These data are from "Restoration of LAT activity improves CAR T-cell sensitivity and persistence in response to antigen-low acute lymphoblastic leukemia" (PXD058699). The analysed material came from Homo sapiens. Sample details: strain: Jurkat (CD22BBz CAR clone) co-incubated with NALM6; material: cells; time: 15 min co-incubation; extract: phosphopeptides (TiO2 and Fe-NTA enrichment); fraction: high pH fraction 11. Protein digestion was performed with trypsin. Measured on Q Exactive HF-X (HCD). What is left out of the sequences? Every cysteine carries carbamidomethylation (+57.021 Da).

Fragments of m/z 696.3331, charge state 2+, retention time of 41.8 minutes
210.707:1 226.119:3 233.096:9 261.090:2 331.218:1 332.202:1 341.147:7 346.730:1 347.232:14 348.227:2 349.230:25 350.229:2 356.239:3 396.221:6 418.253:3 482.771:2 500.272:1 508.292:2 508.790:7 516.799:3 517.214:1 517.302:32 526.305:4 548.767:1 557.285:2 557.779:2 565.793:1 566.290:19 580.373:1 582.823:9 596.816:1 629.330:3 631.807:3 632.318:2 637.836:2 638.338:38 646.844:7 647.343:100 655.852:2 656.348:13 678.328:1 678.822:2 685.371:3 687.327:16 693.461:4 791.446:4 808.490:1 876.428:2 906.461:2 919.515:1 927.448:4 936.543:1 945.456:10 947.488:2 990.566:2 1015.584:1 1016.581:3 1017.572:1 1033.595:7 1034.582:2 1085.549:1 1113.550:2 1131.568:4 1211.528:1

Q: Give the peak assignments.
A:
349.230	y3
791.446	y6
396.221	y6^2
906.461	y7
1131.568	y9
566.290	y9^2
631.807	y10^2
261.090	b2
876.428	b7
1211.528	b10
331.218	y3-H2O
332.202	y3-NH3
418.253	y4-H3PO4
580.373	y5-H3PO4
693.461	y6-H3PO4
347.232	y6-H3PO4^2
808.490	y7-H3PO4
936.543	y8-H3PO4
1033.595	y9-H3PO4
517.302	y9-H3PO4^2
557.779	y9-NH3^2
582.823	y10-H3PO4^2
945.456	b8-H3PO4
1113.550	b10-H3PO4
557.285	b10-H3PO4^2
233.096	a2
647.343	precursor-H3PO4^2
687.327	precursor-H2O^2
226.119	int PQ
341.147	int PQD

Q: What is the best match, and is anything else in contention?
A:
  EMPQDLR(+6)S(ph)PAR(+6) [99%]

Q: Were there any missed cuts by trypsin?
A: Zero.

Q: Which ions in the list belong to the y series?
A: y3, y6, y7, y9 and y10.

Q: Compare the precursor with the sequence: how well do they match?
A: Error +3.5 ppm vs. calculated m/z 696.3306.